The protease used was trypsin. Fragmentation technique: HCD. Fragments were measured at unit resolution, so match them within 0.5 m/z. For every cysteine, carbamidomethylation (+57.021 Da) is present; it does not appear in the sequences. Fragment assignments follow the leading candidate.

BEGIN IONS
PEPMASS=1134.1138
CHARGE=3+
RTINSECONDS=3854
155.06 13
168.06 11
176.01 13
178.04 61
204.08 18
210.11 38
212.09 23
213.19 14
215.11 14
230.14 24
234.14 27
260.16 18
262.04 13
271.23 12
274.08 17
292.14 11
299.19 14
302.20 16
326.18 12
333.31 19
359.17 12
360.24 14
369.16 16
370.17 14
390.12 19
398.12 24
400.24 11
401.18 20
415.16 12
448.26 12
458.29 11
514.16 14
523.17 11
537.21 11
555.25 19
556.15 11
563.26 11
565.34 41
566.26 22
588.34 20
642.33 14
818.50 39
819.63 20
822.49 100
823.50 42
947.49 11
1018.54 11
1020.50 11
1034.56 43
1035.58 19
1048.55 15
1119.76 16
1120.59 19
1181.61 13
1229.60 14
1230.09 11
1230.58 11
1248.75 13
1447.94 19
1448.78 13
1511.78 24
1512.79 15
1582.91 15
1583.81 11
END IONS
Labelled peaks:
y2	234.14
b2	271.23
y3	333.31
b3-NH3	369.16
y4	448.26
b5-NH3	555.25
y8	1018.54
Top candidate: [+43.0058]-KVDADLVCPDFCCGHCYNQYCCSDVSK
Confidence: 35%